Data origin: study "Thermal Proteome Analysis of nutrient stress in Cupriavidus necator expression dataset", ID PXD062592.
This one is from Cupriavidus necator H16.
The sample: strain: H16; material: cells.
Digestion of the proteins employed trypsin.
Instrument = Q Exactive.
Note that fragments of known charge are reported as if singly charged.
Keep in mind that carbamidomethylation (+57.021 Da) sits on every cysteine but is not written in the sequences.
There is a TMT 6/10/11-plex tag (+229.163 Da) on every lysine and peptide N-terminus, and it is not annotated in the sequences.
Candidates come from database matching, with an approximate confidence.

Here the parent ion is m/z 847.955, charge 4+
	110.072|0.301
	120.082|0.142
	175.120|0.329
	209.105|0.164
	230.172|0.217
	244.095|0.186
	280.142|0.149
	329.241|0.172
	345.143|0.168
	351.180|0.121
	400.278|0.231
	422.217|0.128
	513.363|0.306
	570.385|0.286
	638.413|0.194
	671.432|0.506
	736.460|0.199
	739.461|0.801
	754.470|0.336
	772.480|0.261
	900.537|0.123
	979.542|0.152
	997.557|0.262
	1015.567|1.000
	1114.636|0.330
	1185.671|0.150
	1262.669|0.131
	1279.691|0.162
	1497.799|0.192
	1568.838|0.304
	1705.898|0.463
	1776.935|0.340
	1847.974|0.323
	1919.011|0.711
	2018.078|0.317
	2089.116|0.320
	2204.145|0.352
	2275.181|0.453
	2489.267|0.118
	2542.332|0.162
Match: VALGTTQDVADAVAAAHAAFPAWADTPPLRR
Est. probability: 0.99
Modified residues: only the fixed ones
Bonds covered: 22 of 30
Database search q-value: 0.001
Stretches of unproven order: A19-F20, P21-D25, P27-R30
Ion assignments: 110.072 is immonium H; 120.082 is immonium F; 175.120 is y1; 209.105 is AH internal; 230.172 is cleaved tag; 244.095 is QD internal; 280.142 is AAH internal; 329.241 is b1; 345.143 is TQD internal; 351.180 is AAAH internal; 400.278 is b2; 513.363 is b3; 570.385 is b4; 638.413 is y5; 671.432 is b5; 739.461 is y6; 754.470 is b6-H2O; 772.480 is b6; 900.537 is b7; 997.557 is b8-H2O; 1015.567 is b8; 1114.636 is b9; 1185.671 is b10; 1262.669 is y11-NH3; 1279.691 is y11; 1497.799 is y13; 1568.838 is y14; 1705.898 is y15; 1776.935 is y16; 1847.974 is y17; 1919.011 is y18; 2018.078 is y19; 2089.116 is y20; 2204.145 is y21; 2275.181 is y22; 2489.267 is y24